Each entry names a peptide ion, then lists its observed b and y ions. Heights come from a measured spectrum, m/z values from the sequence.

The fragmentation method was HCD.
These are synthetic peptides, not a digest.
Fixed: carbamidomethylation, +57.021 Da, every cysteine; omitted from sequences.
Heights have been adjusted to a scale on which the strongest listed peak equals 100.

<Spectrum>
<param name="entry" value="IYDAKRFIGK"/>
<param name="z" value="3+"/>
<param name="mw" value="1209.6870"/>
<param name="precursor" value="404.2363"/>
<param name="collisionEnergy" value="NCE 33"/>
<x>147.1128 159.1128 204.1343 277.1547 310.6976 317.2183 374.7451 392.1816 410.2636 447.7452 464.2867 467.7771 549.3087 620.3879 748.4828 819.5200 894.4832 934.5469</x>
<relInt>34 2 66 3 2 8 12 2 100 3 7 83 89 32 22 34 11 29</relInt>
<annotation>"y1" "y3++" "y2" "b2" "y5++" "y3" "y6++" "b3" "y7++" "b7++" "y4" "y8++" "y9++" "y5" "y6" "y7" "b7" "y8"</annotation>
</Spectrum>

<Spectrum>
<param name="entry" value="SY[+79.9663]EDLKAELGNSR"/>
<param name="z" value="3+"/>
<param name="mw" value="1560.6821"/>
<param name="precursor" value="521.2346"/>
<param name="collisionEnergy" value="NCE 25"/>
<x>175.1190 262.1510 273.6534 331.0690 373.6932 376.1939 408.6624 433.2154 437.7407 444.1810 460.1116 494.2827 508.7023 546.2994 551.7962 565.2443 575.1385 616.3175 675.3420 688.2225 737.8323 746.3792 816.3175 874.4741 1016.3972</x>
<relInt>5 2 8 65 2 7 7 79 24 13 14 80 30 64 24 12 62 100 34 18 41 61 3 2 18</relInt>
<annotation>"y1" "y2" "y5++" "b2" "y7++" "y3" "b6++" "y4" "y8++" "b7++" "b3" "y9++" "b8++" "y5" "y10++" "b9++" "b4" "y11++" "y6" "b5" "y12++" "y7" "b6" "y8" "b8"</annotation>
</Spectrum>

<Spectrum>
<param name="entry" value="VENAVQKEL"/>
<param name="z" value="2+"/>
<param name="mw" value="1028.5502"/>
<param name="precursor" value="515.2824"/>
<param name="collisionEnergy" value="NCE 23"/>
<x>132.1019 229.1183 261.1445 343.1612 385.2138 389.2395 401.2269 414.1983 449.7351 465.7482 513.2667 517.2980 616.3665 641.3253 687.4036 769.4203 801.4465 898.4629 930.4891</x>
<relInt>20 80 6 20 4 24 12 31 59 8 18 37 39 12 22 8 100 33 18</relInt>
<annotation>"y1" "b2" "y2" "b3" "b7++" "y3" "y7++" "b4" "b8++" "y8++" "b5" "y4" "y5" "b6" "y6" "b7" "y7" "b8" "y8"</annotation>
</Spectrum>

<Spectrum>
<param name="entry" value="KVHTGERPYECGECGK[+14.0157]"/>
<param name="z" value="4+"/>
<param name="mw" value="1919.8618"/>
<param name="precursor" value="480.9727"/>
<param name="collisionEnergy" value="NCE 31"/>
<x>161.1284 183.1184 189.5939 218.1499 254.1152 282.6259 362.6413 365.2296 378.1806 399.8719 404.7249 472.2226 507.2231 519.5538 534.7829 557.2206 564.2446 565.2401 598.2629 599.3042 635.2712 679.3195 699.7925 707.8303 724.2753 728.3032 772.3516 778.8270 853.3179</x>
<relInt>9 2 4 29 1 1 10 10 100 11 1 27 30 1 15 1 85 22 3 52 6 4 15 17 31 31 6 19 2</relInt>
<annotation>"y1" "b3++" "y3++" "y2" "y4++" "y5++" "y6++" "b3" "y3" "b10+++" "b7++" "b12+++" "y4" "y13+++" "b9++" "y9++" "y5" "y14+++" "y15+++" "b10++" "y10++" "b11++" "y11++" "b12++" "y6" "y12++" "b13++" "y13++" "y7"</annotation>
</Spectrum>

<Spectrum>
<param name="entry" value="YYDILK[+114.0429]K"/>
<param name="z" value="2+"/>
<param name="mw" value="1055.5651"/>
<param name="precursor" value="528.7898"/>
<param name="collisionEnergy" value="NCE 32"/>
<x>147.1128 327.1339 389.2507 442.1609 502.3347 555.2449 615.4188 730.4457 893.5091</x>
<relInt>12 14 47 23 35 2 25 100 26</relInt>
<annotation>"y1" "b2" "y2" "b3" "y3" "b4" "y4" "y5" "y6"</annotation>
</Spectrum>

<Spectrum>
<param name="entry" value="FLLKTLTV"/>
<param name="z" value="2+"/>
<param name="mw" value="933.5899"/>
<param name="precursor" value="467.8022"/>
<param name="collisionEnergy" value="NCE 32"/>
<x>118.0863 219.1339 261.1598 332.2180 374.2438 433.2657 502.3388 561.3607 603.3865 674.4447 716.4705 787.5287 817.5182</x>
<relInt>41 52 58 2 9 6 4 32 13 100 13 15 10</relInt>
<annotation>"y1" "y2" "b2" "y3" "b3" "y4" "b4" "y5" "b5" "y6" "b6" "y7" "b7"</annotation>
</Spectrum>

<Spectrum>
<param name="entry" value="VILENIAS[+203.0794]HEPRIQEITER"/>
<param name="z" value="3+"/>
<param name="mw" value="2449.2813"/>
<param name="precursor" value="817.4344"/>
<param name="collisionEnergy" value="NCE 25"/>
<x>175.1190 213.1598 326.2438 455.2864 518.2933 569.3293 571.3198 635.8411 682.4134 704.3706 849.4263 884.9448 941.4869 998.5084 1063.0297 1119.5717</x>
<relInt>14 57 12 5 4 7 100 14 12 18 25 69 23 52 42 80</relInt>
<annotation>"y1" "b2" "b3" "b4" "y4" "b5" "y9++" "y10++" "b6" "y11++" "y12++" "y13++" "y14++" "y15++" "y16++" "y17++"</annotation>
</Spectrum>

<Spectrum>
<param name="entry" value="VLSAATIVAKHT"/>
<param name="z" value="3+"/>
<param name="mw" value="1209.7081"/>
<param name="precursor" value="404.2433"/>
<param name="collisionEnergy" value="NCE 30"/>
<x>120.0655 129.0659 213.1598 257.1244 278.1661 300.1918 334.7081 371.2289 385.2320 420.7505 456.2565 499.7851 543.3137 555.3250 556.3271 668.4090 769.4567 840.4938 911.5309 998.5629</x>
<relInt>19 4 48 99 4 4 13 12 48 40 93 51 4 100 36 58 47 30 9 7</relInt>
<annotation>"y1" "y2++" "b2" "y2" "y5++" "b3" "y6++" "b4" "y7++" "y8++" "y4" "y10++" "b6" "y5" "y11++" "y6" "y7" "y8" "y9" "y10"</annotation>
</Spectrum>

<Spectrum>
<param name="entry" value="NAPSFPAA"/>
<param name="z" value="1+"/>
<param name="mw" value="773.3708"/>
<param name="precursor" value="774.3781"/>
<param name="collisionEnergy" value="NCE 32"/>
<x>161.0921 186.0873 258.1448 283.1401 370.1721 405.2133 517.2405 589.2980 614.2933 660.3351</x>
<relInt>3 16 100 18 5 25 9 30 1 2</relInt>
<annotation>"y2" "b2" "y3" "b3" "b4" "y4" "b5" "y6" "b6" "y7"</annotation>
</Spectrum>